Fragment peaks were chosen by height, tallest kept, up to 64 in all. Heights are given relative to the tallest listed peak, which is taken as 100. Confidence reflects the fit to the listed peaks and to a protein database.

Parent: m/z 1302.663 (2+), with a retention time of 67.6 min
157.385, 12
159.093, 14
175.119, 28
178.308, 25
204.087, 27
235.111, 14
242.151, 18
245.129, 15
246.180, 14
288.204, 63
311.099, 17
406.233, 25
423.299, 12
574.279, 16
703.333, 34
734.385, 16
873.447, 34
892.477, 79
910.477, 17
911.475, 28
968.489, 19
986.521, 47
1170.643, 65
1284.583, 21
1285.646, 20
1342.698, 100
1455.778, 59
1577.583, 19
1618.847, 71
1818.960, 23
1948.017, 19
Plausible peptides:
1) GLAADQTESLYIGDAILAVNGEDLR (prob. 99%)
Modified residues: none
Monoisotopic mass: 2603.3079 Da
Share of listed intensity explained: 58%
Precursor neutral mass: 2603.311 Da
Annotation: {"175.119": "y_1", "242.151": "b_3", "288.204": "y_2", "703.333": "y_6", "873.447": "y_8", "986.521": "y_9", "1170.643": "y_11", "1342.698": "y_13", "1455.778": "y_14", "1618.847": "y_15", "1818.960": "y_17", "1948.017": "y_18"}

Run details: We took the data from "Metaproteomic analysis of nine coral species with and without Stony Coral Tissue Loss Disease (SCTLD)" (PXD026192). Proteins were proteolysed with trypsin. Mass spectrometer used: Orbitrap Fusion Lumos.